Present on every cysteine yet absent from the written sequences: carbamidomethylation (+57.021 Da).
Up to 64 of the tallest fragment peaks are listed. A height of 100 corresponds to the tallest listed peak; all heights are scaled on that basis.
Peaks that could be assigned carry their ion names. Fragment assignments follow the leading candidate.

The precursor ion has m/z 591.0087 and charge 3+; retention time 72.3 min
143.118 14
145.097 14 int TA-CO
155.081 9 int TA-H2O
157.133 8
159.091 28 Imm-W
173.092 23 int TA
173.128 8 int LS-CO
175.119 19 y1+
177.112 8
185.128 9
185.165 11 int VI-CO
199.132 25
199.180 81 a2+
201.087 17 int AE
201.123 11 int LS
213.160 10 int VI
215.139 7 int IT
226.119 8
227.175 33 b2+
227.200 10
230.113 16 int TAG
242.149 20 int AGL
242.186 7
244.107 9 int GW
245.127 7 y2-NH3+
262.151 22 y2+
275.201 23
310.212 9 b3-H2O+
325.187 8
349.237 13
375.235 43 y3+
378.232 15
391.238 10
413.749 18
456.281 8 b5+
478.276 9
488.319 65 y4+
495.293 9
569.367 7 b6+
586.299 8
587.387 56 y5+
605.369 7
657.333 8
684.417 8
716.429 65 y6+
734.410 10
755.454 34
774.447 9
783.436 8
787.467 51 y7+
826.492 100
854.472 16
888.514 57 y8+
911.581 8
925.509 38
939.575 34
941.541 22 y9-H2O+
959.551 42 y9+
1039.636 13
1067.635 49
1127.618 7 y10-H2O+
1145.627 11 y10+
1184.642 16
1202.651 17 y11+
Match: LITAGLGWATAEVILSR (confident, 99%)
PTMs: none; Chemical formula: C81H135N21O23; Calculated mass: 1770.0040 Da; Intensity explained: 59%; Backbone bonds with an ion: 13 of 16; Protein: BOS complex subunit TMEM147 (anon-35Fc, Q9V3I6); Species: Drosophila melanogaster; Stretches of unproven order: T3-G5

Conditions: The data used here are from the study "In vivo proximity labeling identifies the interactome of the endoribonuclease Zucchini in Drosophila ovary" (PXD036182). Biological source: Drosophila melanogaster. The sample: material: ovary; genotype: transgenic Zucchini-TurboID; treatment: bait: Zucchini-TurboID; extract: streptavidin-enriched biotinylated peptides. The protein sample was treated with trypsin for digestion. Acquired on Orbitrap Eclipse with HCD.